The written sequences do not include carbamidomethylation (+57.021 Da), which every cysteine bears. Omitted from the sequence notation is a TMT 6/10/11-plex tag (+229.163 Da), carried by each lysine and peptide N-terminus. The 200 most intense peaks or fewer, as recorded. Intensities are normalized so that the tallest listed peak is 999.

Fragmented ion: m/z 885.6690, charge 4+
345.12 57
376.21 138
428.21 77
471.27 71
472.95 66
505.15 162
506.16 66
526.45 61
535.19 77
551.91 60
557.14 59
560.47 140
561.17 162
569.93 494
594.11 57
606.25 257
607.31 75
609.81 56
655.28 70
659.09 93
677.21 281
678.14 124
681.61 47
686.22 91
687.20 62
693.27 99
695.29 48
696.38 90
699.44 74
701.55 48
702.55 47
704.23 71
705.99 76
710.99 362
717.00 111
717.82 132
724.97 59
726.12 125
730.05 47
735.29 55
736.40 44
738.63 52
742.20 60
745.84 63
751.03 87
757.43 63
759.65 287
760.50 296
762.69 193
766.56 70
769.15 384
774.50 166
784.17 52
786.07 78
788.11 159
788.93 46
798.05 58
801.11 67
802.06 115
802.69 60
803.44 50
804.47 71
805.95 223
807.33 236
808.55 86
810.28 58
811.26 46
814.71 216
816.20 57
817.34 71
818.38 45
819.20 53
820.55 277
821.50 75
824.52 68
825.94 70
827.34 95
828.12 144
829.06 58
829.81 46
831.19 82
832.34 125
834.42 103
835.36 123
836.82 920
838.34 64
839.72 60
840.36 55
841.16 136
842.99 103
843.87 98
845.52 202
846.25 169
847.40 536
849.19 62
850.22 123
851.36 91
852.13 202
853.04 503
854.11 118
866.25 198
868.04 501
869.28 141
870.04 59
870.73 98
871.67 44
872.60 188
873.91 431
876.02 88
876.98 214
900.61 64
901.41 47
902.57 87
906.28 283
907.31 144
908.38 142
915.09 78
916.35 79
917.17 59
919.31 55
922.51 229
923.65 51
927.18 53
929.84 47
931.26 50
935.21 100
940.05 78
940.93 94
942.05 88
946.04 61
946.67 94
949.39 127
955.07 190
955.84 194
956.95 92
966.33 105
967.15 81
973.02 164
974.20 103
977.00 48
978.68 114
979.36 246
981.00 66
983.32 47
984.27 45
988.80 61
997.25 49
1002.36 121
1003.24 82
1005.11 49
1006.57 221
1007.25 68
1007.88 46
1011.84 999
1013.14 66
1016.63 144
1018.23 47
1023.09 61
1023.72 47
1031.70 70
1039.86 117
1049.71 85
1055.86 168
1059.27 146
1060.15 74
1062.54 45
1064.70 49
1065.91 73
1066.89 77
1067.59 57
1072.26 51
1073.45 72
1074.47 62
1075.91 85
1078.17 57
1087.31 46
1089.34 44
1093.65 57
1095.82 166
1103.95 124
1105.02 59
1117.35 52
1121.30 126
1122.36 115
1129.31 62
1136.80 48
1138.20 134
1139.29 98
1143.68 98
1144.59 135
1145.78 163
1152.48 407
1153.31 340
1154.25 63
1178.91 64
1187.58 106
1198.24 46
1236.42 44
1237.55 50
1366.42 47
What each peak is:
- y1, 376.21
- y3, 606.25
- y4, 677.21
- y8, 1121.30
- y14++, 1011.84
- b1, 345.12
- b8-H3PO4++, 569.93
- b11-H3PO4++, 710.99
- b13-H3PO4++, 802.69
- y2 or b2, 505.15
- b11++ or b12-H3PO4++, 759.65
- y17++ or b16++, 1152.48
- y3 M+1, 607.31
- y4 M+1, 678.14
Best match: DCPDHSQS(+79.97)PGQPSKDEDTLTEATEK 80%; else DCPDHS(+79.97)QSPGQPSKDEDTLTEATEK 15%
Protein's organism: Mus musculus
Measured neutral mass: 3538.647 Da

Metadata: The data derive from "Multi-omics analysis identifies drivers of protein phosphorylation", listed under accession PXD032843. organism=Mus musculus. Conditions of this sample: strain: Collaborative Cross strains (mixed in multiplex); material: liver; treatment: fasted 6 hours; extract: Fe-NTA phosphopeptide enrichment; multiplexed samples: male and female mice of 58 Collaborative Cross strains plus pooled reference. Digested with trypsin. Fragmented using CID. Fragment masses are of low resolution, good to about 0.5 m/z.